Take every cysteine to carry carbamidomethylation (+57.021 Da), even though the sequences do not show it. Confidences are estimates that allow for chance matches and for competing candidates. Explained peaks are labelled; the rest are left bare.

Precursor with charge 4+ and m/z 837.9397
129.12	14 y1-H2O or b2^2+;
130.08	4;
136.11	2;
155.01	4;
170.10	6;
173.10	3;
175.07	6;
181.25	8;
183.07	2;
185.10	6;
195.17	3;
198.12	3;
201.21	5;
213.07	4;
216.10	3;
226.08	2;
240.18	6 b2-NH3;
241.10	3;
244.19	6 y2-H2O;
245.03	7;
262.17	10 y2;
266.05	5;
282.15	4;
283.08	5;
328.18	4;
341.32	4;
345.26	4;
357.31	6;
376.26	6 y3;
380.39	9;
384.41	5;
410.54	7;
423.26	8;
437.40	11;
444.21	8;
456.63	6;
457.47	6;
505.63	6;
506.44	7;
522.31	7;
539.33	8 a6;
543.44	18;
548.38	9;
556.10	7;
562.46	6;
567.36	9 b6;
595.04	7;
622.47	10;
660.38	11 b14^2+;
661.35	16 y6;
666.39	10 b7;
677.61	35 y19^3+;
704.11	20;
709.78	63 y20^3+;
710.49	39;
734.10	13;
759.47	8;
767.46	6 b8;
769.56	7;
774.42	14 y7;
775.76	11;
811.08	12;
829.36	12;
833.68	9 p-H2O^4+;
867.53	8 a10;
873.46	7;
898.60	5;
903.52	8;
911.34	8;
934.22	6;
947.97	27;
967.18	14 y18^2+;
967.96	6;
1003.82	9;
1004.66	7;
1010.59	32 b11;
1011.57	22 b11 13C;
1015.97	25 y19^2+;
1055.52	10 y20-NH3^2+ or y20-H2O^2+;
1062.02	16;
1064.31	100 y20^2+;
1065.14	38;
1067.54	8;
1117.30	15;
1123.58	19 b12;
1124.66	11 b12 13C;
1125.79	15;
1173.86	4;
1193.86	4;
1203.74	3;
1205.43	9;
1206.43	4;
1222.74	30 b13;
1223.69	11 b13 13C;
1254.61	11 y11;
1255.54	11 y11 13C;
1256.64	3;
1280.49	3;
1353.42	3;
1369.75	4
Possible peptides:
  KQGPGVVTAGDIVPPAGVTVHNPDMHIATLNDK (near certain, 99%)
Molecular formula: C146H238N42O46S | Calculated monoisotopic mass: 3347.7296 Da | Precursor error: +0.0 ppm | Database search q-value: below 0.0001 | Taxon: Mycolicibacterium smegmatis | Order not shown by the fragments: K1-V6, A9-D11, A16-N22, P23-H26, A28-L30, D32-K33

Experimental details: The sample analysed here came from Mycolicibacterium smegmatis. Sample details: material: whole cells; medium: Middlebrook 7H9; time: mid-exponential phase (OD600 0.8); genotype: nagA deletion mutant. Proteins were proteolysed with trypsin. The mass spectrometer used for acquisition was Orbitrap Fusion. Fragment m/z values are accurate only to about 0.5.